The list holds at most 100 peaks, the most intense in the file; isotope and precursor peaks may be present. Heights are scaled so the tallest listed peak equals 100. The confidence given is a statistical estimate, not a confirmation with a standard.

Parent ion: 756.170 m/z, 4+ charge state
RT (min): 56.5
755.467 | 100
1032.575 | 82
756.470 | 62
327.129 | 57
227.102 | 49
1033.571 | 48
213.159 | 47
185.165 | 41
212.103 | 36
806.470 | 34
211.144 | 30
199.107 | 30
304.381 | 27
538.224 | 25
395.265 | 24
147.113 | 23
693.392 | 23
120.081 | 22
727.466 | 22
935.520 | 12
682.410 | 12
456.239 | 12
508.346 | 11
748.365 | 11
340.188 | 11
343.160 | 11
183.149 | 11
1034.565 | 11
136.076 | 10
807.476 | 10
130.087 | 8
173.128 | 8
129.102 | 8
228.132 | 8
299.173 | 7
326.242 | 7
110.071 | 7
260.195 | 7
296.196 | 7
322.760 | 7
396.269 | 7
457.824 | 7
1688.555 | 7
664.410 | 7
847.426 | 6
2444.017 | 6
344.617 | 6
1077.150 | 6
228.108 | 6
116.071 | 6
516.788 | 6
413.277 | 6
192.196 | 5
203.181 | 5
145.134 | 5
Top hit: VLLSISSLLTDPNPNDPLVPEIAQAYLK via the M+1 peak
ID confidence: fairly confident
Next best: none
Modifications: none | Molecular formula: C138H226N32O43 | Share of listed intensity explained: 65% | Source protein: UBC core domain-containing protein (PCOR1329_LOCUS18806, A0ABN9R9G5) | Location: 104-131 | Neutral mass: 3020.651 Da (M+1 peak)
Identified fragments:
| m/z | ion |
|---|---|
| 1032.575 | y9 |
| 327.129 | int(DPN) |
| 227.102 | int(PE) |
| 1033.571 | y9+i |
| 213.159 | b2 |
| 185.165 | a2 |
| 212.103 | int(PN) |
| 806.470 | y7 |
| 211.144 | int(PL) |
| 199.107 | int(PE-CO) |
| 538.224 | int(PNPND) |
| 395.265 | b4-H2O |
| 147.113 | y1 |
| 693.392 | y6 |
| 935.520 | y8 |
| 682.410 | b7-H2O |
| 508.346 | b5-H2O |
| 340.188 | int(PEI) |
| 183.149 | int(PL-CO) |
| 1034.565 | y9+2i |
| 136.076 | immonium Y |
| 807.476 | y7+i |
| 130.087 | y1-NH3 |
| 129.102 | y1-H2O |
| 326.242 | b3 |
| 260.195 | y2 |
| 396.269 | b4-H2O+i |
| 228.108 | int(PE)+i |
| 516.788 | y9^2 |
| 413.277 | b4 |

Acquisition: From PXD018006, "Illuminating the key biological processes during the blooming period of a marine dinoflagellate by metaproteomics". Source organism: Prorocentrum donghaiense. Proteolysis: trypsin. Recorded with HCD fragmentation (instrument: Q Exactive HF).